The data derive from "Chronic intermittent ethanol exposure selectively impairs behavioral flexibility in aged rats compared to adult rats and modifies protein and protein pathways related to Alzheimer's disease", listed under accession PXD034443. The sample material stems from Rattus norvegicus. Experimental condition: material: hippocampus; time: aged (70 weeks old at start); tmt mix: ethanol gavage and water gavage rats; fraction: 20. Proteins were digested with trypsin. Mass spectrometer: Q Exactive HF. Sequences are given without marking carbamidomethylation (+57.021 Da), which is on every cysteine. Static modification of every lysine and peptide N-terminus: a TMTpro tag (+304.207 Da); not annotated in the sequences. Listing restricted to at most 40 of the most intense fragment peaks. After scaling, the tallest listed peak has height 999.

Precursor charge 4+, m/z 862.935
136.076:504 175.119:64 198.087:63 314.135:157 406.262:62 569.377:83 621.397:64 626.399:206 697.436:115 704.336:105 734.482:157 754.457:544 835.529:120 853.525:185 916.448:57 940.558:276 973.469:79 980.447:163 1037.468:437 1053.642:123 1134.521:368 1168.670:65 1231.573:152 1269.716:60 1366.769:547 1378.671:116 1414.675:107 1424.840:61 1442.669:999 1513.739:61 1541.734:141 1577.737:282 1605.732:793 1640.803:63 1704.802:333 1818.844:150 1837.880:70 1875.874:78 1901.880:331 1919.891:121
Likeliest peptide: M(ox)DHFEGPPPNYVNTYPTDLSVGAGPAILR (confident, 98%)
Formula: C149[13C]7H235N37[15N]2O47S | Monoisotopic mass: 3447.7094 Da | Matched intensity: 91% | Cleavages seen: 21 of 28 | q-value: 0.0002 | Species: Rattus norvegicus | Precursor neutral mass: 3447.711 Da
Matched peaks: 1442.67 is b10 | 1605.73 is b11 | 1366.77 is y14 | 754.46 is y8 | 136.08 is imm. Y | 1037.47 is b6 | 1134.52 is b7 | 1704.80 is b12 | 1901.88 is b14-H2O | 1577.74 is a11 | 940.56 is y10 | 626.40 is y6 | 853.53 is y9 | 980.45 is b5 | 314.14 is internal-PTD | 1231.57 is b8 | 1818.84 is b13 | 1541.73 is b11-CH4SO | 1053.64 is y11 | 1919.89 is b14 | 1378.67 is b10-CH4SO | 697.44 is y7 | 1414.68 is a10 | 704.34 is b3 | 569.38 is y5 | 973.47 is b6-CH4SO | 1168.67 is y12 | 175.12 is y1 | 1640.80 is b12-CH4SO | 1269.72 is y13 | 916.45 is b5-CH4SO